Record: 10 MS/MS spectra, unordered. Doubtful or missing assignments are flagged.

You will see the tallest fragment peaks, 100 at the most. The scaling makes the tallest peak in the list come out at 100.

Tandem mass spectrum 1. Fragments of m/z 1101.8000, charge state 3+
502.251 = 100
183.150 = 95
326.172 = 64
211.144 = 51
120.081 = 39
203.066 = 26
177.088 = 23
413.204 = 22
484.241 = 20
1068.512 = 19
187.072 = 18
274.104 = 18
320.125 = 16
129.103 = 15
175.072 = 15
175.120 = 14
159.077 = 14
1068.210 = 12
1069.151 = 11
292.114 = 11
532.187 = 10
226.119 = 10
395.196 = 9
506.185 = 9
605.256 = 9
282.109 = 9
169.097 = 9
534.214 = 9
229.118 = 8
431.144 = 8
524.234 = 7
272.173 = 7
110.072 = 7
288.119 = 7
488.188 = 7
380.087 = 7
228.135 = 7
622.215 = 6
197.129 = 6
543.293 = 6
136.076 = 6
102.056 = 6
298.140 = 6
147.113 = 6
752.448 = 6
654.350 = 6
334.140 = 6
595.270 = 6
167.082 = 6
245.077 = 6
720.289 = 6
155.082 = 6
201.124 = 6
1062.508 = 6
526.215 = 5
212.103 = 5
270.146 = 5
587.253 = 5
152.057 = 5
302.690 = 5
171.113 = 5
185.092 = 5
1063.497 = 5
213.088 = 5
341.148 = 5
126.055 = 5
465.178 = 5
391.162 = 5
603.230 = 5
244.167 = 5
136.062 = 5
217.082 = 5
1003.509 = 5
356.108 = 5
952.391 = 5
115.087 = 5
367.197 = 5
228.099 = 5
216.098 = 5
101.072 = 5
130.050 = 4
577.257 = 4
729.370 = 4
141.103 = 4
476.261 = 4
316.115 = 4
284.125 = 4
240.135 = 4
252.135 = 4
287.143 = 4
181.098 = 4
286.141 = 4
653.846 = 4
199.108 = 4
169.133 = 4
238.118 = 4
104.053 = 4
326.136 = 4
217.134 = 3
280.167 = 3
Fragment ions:
102.056	immonium E
104.053	immonium M
120.081	immonium F
159.077	a2
177.088	y2
187.072	b2
274.104	y3-H2O
286.141	internal GLD
292.114	y3
316.115	internal GEE
320.125	internal FGD
326.172	internal LDP
334.140	b3
391.162	b4
413.204	internal LDPS
431.144	internal GEED
484.241	y5-H2O
502.251	y5
506.185	b5
587.253	b6-H2O
605.256	b6
720.289	b7
Possible sequences:
* DAFGDVDMTLNGLDPSDIEAT(ph)GEEDIPIDSA as its M+1 isotope [55%]
* DAFGDVDMTLNGLDPS(ph)DIEATGEEDIPIDSA as its M+1 isotope [15%]
* DAFGDVDMT(ph)LNGLDPSDIEATGEEDIPIDSA as its M+1 isotope [15%]
* other [15%]

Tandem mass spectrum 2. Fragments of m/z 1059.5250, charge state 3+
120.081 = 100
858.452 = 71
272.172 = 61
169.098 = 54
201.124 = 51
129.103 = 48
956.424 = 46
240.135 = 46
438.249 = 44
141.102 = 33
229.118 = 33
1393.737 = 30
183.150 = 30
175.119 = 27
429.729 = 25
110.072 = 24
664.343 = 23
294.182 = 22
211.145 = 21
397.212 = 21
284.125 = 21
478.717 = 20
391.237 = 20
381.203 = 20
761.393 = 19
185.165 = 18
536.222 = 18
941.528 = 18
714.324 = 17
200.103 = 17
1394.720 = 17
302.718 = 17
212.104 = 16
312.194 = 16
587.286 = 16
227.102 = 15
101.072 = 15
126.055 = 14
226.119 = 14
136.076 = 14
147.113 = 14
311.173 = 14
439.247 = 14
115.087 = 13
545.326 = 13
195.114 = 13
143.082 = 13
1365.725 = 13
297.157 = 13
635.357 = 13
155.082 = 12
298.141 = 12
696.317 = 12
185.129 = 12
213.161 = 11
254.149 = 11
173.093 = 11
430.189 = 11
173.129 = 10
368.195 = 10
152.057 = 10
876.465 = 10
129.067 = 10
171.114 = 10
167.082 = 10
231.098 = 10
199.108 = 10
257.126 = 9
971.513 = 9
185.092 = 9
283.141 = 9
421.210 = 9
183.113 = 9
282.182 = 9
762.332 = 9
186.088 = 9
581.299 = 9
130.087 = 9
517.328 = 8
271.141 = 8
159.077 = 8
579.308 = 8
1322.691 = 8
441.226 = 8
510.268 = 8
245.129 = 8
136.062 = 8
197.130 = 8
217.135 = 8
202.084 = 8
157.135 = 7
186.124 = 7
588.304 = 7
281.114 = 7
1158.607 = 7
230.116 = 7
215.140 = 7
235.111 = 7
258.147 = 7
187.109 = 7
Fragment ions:
101.072	immonium Q
120.081	immonium F
175.119	y1
272.172	y2
282.182	internal LPA
294.182	internal PLT-H2O
312.194	internal PLT
381.203	y7-H3PO4 2+
397.212	internal PALD
421.210	internal PPPE
429.729	y8-H3PO4 2+
430.189	y7 2+
438.249	y4-H3PO4
478.717	y8 2+
517.328	a4
536.222	y4
545.326	b4
579.308	b10-H2O 2+
664.343	y6-H3PO4
761.393	y7-H3PO4
858.452	y8-H3PO4
941.528	b8
956.424	y8
1158.607	b10-NH3
1322.691	b11
1365.725	a12
1393.737	b12
Possible sequences:
* RFQLPALDFSFAPLTEGTDIPPPEPS(ph)PR as its M+1 isotope [90%]

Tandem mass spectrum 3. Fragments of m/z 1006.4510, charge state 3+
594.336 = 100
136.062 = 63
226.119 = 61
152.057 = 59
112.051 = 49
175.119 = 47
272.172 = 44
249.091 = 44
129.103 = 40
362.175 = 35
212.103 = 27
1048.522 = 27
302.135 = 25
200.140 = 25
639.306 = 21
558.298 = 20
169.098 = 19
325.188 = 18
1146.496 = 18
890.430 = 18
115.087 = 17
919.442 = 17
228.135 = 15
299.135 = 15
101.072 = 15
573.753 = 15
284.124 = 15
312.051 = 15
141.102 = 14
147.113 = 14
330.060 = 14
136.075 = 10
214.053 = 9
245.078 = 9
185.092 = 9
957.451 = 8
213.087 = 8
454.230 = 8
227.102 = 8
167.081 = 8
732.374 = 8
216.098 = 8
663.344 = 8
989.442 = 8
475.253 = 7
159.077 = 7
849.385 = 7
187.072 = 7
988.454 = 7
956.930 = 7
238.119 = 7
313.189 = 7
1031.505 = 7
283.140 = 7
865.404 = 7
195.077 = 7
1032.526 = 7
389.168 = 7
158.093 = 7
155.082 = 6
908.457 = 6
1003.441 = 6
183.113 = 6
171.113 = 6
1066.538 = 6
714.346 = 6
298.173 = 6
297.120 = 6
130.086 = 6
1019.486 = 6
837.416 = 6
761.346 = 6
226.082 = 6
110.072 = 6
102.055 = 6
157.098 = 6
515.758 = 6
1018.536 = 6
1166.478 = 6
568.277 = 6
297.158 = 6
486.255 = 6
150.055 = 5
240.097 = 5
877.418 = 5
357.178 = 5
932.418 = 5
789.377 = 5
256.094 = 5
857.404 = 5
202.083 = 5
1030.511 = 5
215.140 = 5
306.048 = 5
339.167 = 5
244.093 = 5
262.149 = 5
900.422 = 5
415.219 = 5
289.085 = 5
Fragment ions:
101.072	immonium Q
102.055	immonium E
158.093	y1-NH3
175.119	y1
185.092	b2-CH4SO
249.091	b2
272.172	y2
283.140	internal NAP
299.135	internal PNS
325.188	internal PQV
339.167	internal QVE-H2O
357.178	internal QVE
362.175	b3
454.230	internal EPQV
558.298	b5-H2O
568.277	internal PQVEN
573.753	y10 2+
594.336	y5
639.306	internal PQVENA
837.416	y8-H3PO4
1048.522	y10-H3PO4
1146.496	y10
Possible sequences:
* TM(ox)ILTNSNDPEPQVENAPNSSS(ph)PPQPR as its M+1 isotope [65%]
* TM(ox)ILTNSNDPEPQVENAPNSS(ph)SPPQPR as its M+1 isotope [10%]
* TM(ox)ILTNSNDPEPQVENAPNS(ph)SSPPQPR as its M+1 isotope [10%]
* other [15%]

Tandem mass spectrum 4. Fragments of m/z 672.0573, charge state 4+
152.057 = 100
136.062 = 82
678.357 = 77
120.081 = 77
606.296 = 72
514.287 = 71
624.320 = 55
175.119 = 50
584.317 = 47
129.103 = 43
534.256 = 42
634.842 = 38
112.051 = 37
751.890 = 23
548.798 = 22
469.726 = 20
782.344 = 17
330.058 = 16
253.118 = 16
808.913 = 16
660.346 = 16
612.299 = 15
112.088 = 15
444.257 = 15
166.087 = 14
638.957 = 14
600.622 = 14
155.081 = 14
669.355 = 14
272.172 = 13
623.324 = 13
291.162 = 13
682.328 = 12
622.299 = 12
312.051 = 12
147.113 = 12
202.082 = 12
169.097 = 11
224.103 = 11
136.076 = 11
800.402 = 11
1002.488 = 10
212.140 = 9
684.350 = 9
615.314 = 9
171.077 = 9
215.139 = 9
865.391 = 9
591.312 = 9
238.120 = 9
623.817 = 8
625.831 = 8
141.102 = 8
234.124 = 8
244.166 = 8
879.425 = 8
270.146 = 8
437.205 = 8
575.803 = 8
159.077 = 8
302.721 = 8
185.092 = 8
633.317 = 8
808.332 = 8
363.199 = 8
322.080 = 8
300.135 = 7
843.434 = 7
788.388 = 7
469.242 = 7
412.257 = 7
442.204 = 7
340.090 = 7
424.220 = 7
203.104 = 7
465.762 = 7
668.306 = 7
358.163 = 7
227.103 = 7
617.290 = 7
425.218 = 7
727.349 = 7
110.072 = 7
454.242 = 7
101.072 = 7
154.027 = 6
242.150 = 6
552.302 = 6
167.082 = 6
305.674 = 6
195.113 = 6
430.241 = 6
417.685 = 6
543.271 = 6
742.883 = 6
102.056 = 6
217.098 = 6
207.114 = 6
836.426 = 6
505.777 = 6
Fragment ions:
112.088	immonium R-NH3
120.081	immonium F
175.119	y1
212.140	b2-H2O
270.146	internal PAT
322.080	internal TAS(ph)-H2O
340.090	internal TAS(ph)
412.257	b4-H3PO4
430.241	y8 2+
442.204	b8 2+
444.257	y4
465.762	y9 2+
505.777	y10-NH3 2+
514.287	y10 2+
534.256	y15 3+
548.798	y11-H3PO4 2+
584.317	y12-H3PO4 2+
634.842	y13-H3PO4 2+
668.306	b6
678.357	y14-H3PO4 2+
727.349	y14 2+
751.890	y15-H3PO4 2+
782.344	b7
808.913	y16-H3PO4 2+
865.391	b8-H2O
Possible sequences:
* KTS(ph)ISANTSNFSTAS(ph)PATASRPATR as its M+1 isotope [45%]
* KTSIS(ph)ANTSNFSTAS(ph)PATASRPATR as its M+1 isotope [35%]
* KT(ph)SISANTSNFSTAS(ph)PATASRPATR as its M+1 isotope [20%]

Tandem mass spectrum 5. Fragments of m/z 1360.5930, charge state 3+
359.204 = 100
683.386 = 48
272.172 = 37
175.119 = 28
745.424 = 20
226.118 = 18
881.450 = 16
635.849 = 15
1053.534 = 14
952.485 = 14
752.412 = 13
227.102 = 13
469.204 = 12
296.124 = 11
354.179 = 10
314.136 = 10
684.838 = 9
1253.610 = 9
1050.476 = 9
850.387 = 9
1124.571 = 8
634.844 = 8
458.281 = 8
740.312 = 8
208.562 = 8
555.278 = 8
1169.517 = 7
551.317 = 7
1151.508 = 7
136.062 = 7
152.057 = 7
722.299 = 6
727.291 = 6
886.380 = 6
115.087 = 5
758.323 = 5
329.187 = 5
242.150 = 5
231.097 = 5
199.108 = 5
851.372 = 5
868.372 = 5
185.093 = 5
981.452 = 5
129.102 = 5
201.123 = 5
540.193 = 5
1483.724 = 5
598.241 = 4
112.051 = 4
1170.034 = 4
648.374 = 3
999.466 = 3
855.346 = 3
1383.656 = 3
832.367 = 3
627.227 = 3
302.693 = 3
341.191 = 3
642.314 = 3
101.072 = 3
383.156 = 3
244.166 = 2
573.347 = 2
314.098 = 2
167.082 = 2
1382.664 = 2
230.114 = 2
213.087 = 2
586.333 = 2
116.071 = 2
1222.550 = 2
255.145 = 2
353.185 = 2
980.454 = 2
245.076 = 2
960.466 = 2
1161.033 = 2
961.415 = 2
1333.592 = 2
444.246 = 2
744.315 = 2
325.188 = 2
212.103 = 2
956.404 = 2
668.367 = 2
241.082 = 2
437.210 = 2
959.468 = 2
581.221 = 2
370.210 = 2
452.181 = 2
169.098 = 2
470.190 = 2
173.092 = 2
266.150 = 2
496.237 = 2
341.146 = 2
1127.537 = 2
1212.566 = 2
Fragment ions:
101.072	immonium Q
167.082	internal SP-H2O
173.092	internal AT
175.119	y1
185.093	internal SP
199.108	internal TP
201.123	internal SL
212.103	internal QT-H2O
213.087	internal TE-H2O
226.118	internal PQ
227.102	internal PE
230.114	internal QT
231.097	internal TE
242.150	internal LQ
245.076	b2
255.145	y2-NH3
272.172	y2
296.124	internal SPE-H2O
314.098	b3-H2O
314.136	internal SPE
325.188	internal PQV
341.191	y3-H2O
354.179	internal PQQ
359.204	y3
370.210	internal QLQ
458.281	y4
469.204	internal PQQD
540.193	b5-H2O
555.278	internal PESLQ
586.333	y5
627.227	b6-H2O
668.367	internal PESLQL
683.386	y6
727.291	internal PQQDEE
740.312	b7-H2O
752.412	y7-H3PO4
758.323	b7
832.367	y7-H2O
850.387	y7
868.372	b8-H2O
881.450	y8-H3PO4
886.380	b8
952.485	y9-H3PO4
961.415	y8-H2O
981.452	b9-H2O
999.466	b9
1050.476	y9
1053.534	y10-H3PO4
1124.571	y11-H3PO4
1127.537	b10
1151.508	y10
1169.517	y21-H3PO4 2+
1222.550	y11
1253.610	y12-H3PO4
1333.592	y12-H2O
1382.664	y13-H3PO4
1383.656	y13-H3PO4 13C
1483.724	y14-H3PO4
Possible sequences:
* EDSPESLQLQTEVSTPQQDEEQTEEATAES(ph)PQVSPR [99%]

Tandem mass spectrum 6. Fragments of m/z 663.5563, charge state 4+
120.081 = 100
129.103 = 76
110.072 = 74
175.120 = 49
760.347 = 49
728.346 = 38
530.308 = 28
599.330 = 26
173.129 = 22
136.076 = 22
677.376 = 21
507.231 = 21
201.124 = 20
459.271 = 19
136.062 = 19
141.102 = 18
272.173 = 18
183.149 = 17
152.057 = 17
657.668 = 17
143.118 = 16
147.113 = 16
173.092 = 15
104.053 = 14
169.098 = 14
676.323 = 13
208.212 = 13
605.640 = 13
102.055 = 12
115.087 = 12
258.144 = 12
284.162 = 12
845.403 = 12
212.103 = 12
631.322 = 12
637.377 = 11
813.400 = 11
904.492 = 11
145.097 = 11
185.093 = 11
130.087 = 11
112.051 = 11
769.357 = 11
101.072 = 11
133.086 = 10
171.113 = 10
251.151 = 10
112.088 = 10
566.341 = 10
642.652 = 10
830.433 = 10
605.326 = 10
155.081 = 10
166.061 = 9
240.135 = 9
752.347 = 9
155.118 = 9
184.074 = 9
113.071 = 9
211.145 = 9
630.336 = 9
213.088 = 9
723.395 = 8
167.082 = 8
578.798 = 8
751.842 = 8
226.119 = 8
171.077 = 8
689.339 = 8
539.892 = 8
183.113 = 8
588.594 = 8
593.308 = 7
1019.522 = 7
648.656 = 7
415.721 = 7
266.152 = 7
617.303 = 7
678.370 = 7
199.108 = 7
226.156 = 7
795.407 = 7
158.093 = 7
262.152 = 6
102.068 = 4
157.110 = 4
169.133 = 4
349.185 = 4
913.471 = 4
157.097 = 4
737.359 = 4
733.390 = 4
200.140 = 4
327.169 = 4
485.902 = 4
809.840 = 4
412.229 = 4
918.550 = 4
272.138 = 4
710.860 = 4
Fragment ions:
110.072	immonium H
112.088	immonium R-NH3
120.081	immonium F
141.102	a2
157.110	y1-H2O
158.093	y1-NH3
169.098	b2
175.120	y1
272.138	y2-NH3
412.229	b4
459.271	y4
530.308	y5
566.341	internal PSRPK
578.798	y10 2+
637.377	b6
677.376	y6
904.492	y8
1019.522	y9
Possible sequences:
* APSRPKT(ph)SGS(ph)DIHHDNLFAGINR as its M+1 isotope [30%]
* APSRPKTS(ph)GS(ph)DIHHDNLFAGINR as its M+1 isotope [30%]
* APSRPKT(ph)S(ph)GSDIHHDNLFAGINR as its M+1 isotope [25%]
* other [15%]

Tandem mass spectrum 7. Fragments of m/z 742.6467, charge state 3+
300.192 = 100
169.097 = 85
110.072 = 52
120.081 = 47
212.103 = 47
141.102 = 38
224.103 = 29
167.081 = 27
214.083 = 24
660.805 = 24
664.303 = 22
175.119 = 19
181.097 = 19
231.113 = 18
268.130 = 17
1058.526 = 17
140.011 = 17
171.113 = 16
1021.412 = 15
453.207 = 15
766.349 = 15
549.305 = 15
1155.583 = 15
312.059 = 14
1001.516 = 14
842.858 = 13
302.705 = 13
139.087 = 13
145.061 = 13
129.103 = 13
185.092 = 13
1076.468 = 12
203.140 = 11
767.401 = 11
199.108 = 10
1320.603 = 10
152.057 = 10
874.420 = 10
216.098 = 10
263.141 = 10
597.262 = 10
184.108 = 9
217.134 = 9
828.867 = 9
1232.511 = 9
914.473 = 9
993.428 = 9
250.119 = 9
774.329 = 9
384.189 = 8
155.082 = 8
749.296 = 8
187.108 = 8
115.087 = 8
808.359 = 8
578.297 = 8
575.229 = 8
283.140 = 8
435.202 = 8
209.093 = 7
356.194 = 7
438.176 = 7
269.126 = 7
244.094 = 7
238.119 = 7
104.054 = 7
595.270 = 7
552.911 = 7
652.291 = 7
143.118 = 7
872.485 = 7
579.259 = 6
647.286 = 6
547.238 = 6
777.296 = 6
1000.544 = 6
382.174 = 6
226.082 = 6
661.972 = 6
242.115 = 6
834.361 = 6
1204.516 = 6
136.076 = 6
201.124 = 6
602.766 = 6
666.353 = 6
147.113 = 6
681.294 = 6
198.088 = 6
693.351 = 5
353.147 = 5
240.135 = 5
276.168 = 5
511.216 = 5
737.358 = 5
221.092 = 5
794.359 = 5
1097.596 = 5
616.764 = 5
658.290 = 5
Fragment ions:
110.072	immonium H
120.081	immonium F
145.061	b2
198.088	internal TGG-H2O
203.140	y2
214.083	b3-H3PO4
216.098	internal TGG
283.140	internal APN
300.192	y3
312.059	b3
384.189	internal PTGGA
438.176	internal HNEG
597.262	b8-H3PO4
652.291	y12-NH3 2+
660.805	y12 2+
737.358	y7
766.349	y14 2+
808.359	b10-H3PO4
874.420	y8
1076.468	y10
1320.603	y12
Possible sequences:
* SGS(ph)PTGGAPNPFSDHNEGHPAL [85%]
* other [15%]

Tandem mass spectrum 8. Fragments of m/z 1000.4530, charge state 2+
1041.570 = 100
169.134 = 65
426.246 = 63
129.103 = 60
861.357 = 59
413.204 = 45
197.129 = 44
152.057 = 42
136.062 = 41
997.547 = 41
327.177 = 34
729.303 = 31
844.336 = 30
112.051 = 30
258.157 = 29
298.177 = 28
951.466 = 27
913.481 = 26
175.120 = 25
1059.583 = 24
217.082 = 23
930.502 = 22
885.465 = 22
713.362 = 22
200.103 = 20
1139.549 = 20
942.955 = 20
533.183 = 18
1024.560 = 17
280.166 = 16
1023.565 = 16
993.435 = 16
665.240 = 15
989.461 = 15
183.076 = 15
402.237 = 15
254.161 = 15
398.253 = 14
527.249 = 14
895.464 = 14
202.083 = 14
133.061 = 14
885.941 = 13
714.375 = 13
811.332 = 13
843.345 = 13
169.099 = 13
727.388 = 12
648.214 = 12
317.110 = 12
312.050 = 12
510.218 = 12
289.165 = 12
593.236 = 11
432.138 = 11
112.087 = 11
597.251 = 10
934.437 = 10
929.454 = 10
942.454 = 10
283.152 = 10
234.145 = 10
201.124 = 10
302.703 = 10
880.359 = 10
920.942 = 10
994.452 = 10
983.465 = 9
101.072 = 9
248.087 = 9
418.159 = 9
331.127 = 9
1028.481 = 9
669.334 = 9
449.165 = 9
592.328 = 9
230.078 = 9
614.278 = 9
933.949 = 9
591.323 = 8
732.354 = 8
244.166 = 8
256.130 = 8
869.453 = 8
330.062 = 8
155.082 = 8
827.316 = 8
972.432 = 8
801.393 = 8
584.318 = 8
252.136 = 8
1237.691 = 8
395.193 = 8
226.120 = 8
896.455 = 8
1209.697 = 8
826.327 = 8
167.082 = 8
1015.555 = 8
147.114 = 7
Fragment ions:
112.087	immonium R-NH3
133.061	y1
230.078	y2-H2O
248.087	y2
258.157	b2
280.166	internal PVT-H2O
298.177	internal PVT
317.110	y3-H2O
327.177	b3-H3PO4
331.127	internal TDN
413.204	internal PVTD
418.159	internal TDNS
426.246	b4-H3PO4
432.138	y4-NH3
449.165	y4
527.249	internal PVTDN
584.318	b6-H3PO4
593.236	b5-H2O
614.278	internal PVTDNS
648.214	y6-NH3
665.240	y6
713.362	b7-H3PO4
727.388	b14-H3PO4 2+
811.332	b7
843.345	y8-H2O
844.336	y8-NH3
861.357	y8
880.359	b8-H2O
913.481	b9-H3PO4
934.437	b17 2+
951.466	parent-H3PO4 2+
972.432	y9-NH3
989.461	y9
993.435	b9-H2O
1041.570	b10-H3PO4
1139.549	b10
1237.691	b12-H3PO4
Possible sequences:
* RTS(ph)VSAESLKPVTDNSDN [85%]
* RTSVS(ph)AESLKPVTDNSDN [5%]

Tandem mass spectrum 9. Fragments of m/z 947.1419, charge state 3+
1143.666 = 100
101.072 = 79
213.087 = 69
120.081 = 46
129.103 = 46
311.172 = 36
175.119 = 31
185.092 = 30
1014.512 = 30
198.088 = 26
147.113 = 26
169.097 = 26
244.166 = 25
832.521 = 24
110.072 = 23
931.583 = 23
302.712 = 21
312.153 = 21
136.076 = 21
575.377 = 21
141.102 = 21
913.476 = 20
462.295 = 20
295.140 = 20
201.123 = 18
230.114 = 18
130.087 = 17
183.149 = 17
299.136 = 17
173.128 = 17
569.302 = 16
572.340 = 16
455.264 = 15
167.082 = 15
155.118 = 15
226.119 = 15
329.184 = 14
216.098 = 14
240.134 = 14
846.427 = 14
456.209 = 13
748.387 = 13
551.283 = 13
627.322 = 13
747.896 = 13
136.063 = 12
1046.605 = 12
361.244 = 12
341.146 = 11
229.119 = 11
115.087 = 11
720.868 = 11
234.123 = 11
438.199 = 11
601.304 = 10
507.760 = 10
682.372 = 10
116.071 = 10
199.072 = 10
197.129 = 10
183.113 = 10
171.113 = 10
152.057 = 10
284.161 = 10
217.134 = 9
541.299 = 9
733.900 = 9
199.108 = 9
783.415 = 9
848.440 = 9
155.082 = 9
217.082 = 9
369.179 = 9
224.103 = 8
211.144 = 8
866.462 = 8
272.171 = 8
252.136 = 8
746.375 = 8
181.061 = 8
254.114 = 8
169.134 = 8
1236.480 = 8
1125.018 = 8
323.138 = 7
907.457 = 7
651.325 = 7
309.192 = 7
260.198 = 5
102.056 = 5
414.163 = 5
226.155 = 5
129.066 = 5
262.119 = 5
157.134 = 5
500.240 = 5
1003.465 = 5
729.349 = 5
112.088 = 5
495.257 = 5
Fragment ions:
101.072	immonium Q
129.103	y1-H2O
130.087	y1-NH3
147.113	y1
173.128	a2
183.113	b2-H2O
201.123	b2
260.198	y2
311.172	b3-H2O
312.153	b3-NH3
329.184	b3
361.244	y3
369.179	internal PDVG
456.209	internal PDVGS
462.295	y4
495.257	b5-H2O
500.240	internal PSSLD
572.340	y11 2+
575.377	y5
832.521	y8
931.583	y9
1046.605	y10
1143.666	y11
Possible sequences:
* LSQPSSS(ph)PSSLDTQSIPDVGSILTTLK as its M+1 isotope [40%]
* LSQPSSSPSSLDTQS(ph)IPDVGSILTTLK as its M+1 isotope [15%]
* LSQPSS(ph)SPSSLDTQSIPDVGSILTTLK as its M+1 isotope [10%]
* LSQPSSSPSSLDT(ph)QSIPDVGSILTTLK as its M+1 isotope [10%]
* other [25%]

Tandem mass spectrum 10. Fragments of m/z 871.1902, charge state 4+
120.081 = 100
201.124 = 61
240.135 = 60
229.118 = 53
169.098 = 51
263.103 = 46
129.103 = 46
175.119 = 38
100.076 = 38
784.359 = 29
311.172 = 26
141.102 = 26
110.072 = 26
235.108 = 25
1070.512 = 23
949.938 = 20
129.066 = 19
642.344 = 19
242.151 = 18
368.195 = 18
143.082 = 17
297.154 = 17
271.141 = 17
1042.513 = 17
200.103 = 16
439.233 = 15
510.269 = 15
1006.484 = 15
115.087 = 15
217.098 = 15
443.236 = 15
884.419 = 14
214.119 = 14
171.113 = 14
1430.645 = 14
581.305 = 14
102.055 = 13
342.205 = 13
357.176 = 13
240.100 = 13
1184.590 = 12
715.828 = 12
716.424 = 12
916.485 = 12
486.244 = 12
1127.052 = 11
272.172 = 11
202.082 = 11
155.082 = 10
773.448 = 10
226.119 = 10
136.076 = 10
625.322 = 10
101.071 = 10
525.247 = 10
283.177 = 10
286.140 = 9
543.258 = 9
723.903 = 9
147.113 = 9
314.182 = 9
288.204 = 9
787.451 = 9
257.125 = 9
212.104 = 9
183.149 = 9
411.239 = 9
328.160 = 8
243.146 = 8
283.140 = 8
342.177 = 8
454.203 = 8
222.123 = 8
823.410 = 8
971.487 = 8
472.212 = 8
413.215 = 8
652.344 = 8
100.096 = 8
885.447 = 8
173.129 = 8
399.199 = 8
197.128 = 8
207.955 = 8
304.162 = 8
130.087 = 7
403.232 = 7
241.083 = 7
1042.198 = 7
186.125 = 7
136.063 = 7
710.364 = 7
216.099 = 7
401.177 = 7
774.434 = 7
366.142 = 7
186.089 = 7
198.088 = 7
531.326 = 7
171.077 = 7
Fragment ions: no assignments
Possible sequences: unknown

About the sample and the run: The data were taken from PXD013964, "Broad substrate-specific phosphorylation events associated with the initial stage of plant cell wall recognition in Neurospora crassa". The sample comes from Neurospora crassa. Enzyme: trypsin. Recorded on Q Exactive.